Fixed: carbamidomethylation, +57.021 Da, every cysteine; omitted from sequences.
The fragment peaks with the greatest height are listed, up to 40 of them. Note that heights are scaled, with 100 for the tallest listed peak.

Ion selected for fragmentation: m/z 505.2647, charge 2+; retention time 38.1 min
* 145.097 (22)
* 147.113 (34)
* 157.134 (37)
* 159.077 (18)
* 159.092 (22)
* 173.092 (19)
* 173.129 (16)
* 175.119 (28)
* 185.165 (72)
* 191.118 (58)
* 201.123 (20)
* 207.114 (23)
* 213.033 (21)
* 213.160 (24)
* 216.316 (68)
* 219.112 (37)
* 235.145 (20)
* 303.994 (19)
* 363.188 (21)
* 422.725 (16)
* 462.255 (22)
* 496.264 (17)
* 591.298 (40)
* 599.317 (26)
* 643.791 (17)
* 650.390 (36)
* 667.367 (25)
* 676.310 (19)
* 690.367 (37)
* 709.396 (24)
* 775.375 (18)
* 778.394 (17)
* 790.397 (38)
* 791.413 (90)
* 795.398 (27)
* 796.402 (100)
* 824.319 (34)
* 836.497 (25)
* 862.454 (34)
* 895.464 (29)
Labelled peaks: y1 (147.11) | y3 (363.19) | y4 (462.26) | y5 (591.30) | y6 (690.37) | y7 (791.41) | y8 (862.45) | b2 (219.11) | y8-H2O++ (422.73) | a2 (191.12)
Peptide: FATVEVTDK (99%)
Chemical formula: C45H72N10O16; Theoretical neutral mass: 1008.5128 Da; Precursor mass error: +2.0 ppm; Matched intensity: 31%; Bond coverage: 7 of 8; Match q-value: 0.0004

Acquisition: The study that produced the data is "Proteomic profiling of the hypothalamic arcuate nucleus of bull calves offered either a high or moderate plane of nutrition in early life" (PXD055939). Species sampled: Bos taurus. Recorded for this sample: material: hypothalamic arcuate nucleus. The enzyme used for digestion was trypsin. Instrument: Q Exactive HF, HCD.